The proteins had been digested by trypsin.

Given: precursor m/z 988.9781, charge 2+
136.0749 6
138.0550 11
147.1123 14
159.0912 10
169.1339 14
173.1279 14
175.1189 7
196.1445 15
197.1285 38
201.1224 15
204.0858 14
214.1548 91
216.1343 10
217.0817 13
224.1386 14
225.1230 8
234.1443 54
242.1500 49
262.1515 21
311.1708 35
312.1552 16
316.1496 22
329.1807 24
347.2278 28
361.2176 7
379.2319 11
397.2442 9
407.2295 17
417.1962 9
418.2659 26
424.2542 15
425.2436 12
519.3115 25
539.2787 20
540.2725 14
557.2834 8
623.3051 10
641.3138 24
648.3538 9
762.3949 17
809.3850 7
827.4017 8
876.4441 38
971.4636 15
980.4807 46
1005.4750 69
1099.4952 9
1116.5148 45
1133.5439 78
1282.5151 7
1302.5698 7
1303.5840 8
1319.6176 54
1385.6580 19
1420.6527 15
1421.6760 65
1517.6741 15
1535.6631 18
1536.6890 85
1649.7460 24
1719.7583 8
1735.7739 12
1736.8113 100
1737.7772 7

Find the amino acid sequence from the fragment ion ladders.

For precursor m/z 988.9781 and charge 2+: neutral mass 1975.942 Da.

y series, read from the C-terminus, starting from water plus a proton (19.018):
y1 147.1123: +128.0945 = K
y2 234.1443: +87.0320 = S
y3 347.2278: +113.0835 = L/I
y4 418.2659: +71.0381 = A
y5 519.3115: +101.0456 = T
y6 648.3538: +129.0423 = E
y7 762.3949: +114.0411 = N
y8 876.4441: +114.0492 = N
y9 1005.4750: +129.0309 = E
y10 1133.5439: +128.0689 = Q
y11 1319.6176: +186.0737 = W
y12 1420.6527: +101.0351 = T
Taking the last y ion from MH+ leaves 556.30 = a stretch that the mass alone does not identify

b series, N-terminal residue first, counted from a proton (1.007):
b2 242.1500: +241.1427 = a gap that could be L/I + Q
b3 329.1807: +87.0307 = S
b5 557.2834: +228.1027 = a gap that could be D + L/I, or E + V, or M + P, or N + N

From these steps alone: [241.1427]S[228.1027]TWQENNETALSK. L is written for L/I.

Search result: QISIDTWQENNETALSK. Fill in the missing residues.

QI weighs 241.143, for the gap of 241.1427.
ID weighs 228.111, for the gap of 228.1027.
Whole peptide: calculated 1975.949 Da, measured 1975.942.

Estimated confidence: 0.99
Peak assignments: 147.1123 is y1 | 234.1443 is y2 | 347.2278 is y3 | 418.2659 is y4 | 519.3115 is y5 | 648.3538 is y6 | 762.3949 is y7 | 876.4441 is y8 | 1005.4750 is y9 | 1133.5439 is y10 | 1319.6176 is y11 | 1420.6527 is y12 | 242.1500 is b2 | 329.1807 is b3 | 557.2834 is b5 | 216.1343 is y2-H2O | 1116.5148 is y10-NH3 | 1517.6741 is y13-H2O | 224.1386 is b2-H2O | 225.1230 is b2-NH3 | 311.1708 is b3-H2O | 312.1552 is b3-NH3 | 424.2542 is b4-H2O | 425.2436 is b4-NH3 | 539.2787 is b5-H2O | 641.3138 is b6-NH3 | 214.1548 is a2 | 173.1279 is int. IS-CO | 201.1224 is int. IS | 217.0817 is int. DT | 316.1496 is int. SID | 417.1962 is int. SIDT | 159.0912 is immonium W